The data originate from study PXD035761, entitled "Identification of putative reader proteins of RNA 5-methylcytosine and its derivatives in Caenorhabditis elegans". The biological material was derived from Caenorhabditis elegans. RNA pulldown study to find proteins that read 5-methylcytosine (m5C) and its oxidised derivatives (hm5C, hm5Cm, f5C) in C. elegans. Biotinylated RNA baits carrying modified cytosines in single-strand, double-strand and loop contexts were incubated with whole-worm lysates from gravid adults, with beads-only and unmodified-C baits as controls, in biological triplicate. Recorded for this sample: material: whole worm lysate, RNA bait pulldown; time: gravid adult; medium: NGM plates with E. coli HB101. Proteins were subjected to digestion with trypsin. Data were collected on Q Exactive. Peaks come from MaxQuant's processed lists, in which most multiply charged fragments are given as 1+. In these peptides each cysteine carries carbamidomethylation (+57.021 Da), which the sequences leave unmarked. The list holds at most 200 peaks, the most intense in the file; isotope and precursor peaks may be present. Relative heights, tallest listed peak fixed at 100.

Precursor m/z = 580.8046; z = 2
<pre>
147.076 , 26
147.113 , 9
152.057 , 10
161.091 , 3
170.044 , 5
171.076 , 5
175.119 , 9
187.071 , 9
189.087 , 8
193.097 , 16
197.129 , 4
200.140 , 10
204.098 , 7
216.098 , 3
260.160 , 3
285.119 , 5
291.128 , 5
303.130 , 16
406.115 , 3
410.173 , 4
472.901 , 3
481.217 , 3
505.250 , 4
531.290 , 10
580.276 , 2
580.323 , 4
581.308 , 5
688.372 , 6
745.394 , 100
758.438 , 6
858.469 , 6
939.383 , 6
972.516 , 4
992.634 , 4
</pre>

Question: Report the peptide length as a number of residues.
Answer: It has 11 residues.

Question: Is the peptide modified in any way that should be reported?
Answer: Negative.

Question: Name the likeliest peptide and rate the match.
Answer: STNIGSAVQQR
How sure: very high

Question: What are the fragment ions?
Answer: {"161.091": "a2", "171.076": "b2-H2O", "175.119": "y1", "189.087": "b2", "216.098": "internal-TN", "285.119": "b3-H2O", "303.130": "b3", "688.372": "y6", "745.394": "y7", "858.469": "y8", "972.516": "y9"}

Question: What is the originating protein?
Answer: Kinesin like protein-15 (klp-15, Q9NL41), residues 565 to 575.

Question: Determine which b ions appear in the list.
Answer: b2 and b3.

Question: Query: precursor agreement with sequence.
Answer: Using the theoretical m/z of 580.8046, one obtains an error of +0.1 ppm.